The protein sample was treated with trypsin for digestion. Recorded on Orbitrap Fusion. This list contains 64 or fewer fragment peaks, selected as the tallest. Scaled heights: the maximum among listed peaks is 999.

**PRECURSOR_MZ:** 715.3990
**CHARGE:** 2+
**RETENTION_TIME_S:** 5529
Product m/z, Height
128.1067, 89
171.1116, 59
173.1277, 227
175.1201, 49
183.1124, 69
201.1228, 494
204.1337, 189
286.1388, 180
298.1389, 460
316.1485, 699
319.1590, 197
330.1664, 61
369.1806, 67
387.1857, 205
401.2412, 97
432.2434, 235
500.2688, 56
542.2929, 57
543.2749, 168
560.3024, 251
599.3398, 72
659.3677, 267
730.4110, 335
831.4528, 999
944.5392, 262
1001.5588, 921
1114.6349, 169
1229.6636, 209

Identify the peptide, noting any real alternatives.
1) VTDLGITAVQLDGK	very strong

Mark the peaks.
y2 +GK (204.1337) | y3 +D (319.1590) | y4 +L (432.2434) | y5 +Q (560.3024) | y6 +V (659.3677) | y7 +A (730.4110) | y8 +T (831.4528) | y9 +I (944.5392) | y10 +G (1001.5588) | y11 +L (1114.6349) | y12 +D (1229.6636) | b2 +VT (201.1228) | b3 +D (316.1485) | b6 +LGI (599.3398) | y5-H2O (542.2929) | y5-NH3 (543.2749) | b2-H2O (183.1124) | b3-H2O (298.1389) | a2 (173.1277) | LG internal (171.1116) | DLG internal (286.1388) | TDL internal (330.1664) | TDLG internal (387.1857)

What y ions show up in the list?
y2, y3, y4, y5, y6, y7, y8, y9, y10, y11 and y12.

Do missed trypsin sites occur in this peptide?
No, none.

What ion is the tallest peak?
Ion: y8. m/z: 831.4528. Corresponds to the last 8 residues (TAVQLDGK), charge 1+.